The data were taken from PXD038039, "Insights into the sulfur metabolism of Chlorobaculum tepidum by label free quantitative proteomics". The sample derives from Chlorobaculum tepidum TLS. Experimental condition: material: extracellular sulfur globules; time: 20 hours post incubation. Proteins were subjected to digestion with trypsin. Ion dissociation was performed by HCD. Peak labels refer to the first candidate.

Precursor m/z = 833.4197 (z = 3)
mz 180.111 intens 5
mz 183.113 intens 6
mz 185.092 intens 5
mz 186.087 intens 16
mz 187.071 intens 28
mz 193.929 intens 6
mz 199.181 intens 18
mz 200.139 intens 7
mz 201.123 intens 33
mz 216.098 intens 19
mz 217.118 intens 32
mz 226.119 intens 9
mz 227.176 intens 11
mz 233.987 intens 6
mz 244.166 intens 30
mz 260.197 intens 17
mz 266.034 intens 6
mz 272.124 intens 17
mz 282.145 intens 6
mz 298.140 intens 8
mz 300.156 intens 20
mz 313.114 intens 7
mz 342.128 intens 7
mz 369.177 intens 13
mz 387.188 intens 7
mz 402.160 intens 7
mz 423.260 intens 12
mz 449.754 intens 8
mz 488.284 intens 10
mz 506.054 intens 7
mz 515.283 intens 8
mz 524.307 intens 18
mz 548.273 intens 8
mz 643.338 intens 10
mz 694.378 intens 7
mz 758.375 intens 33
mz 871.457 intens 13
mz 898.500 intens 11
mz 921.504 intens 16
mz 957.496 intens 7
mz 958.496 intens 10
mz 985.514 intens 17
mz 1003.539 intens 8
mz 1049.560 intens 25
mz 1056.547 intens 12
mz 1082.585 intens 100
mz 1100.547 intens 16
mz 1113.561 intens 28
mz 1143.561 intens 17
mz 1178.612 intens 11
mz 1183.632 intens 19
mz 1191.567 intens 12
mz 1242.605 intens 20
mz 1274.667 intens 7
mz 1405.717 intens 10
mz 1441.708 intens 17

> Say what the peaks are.
y2 at 260.197, y3 at 423.260, y4 at 524.307, y6 at 758.375, y7 at 871.457, y9 at 1056.547, y10 at 1113.561, y11 at 1242.605, b2 at 187.071, b3 at 300.156, b4 at 387.188, b12 at 1143.561, y6-CH4SO at 694.378, y8-CH4SO at 921.504, y10-CH4SO at 1049.560, y10-H2O²⁺ at 548.273, y11-CH4SO at 1178.612, b3-H2O at 282.145, b4-H2O at 369.177, int(SGA) at 216.098

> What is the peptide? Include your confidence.
1. ADLSGASLDKANLEGANLSM[+15.9949]TYLK (0.99)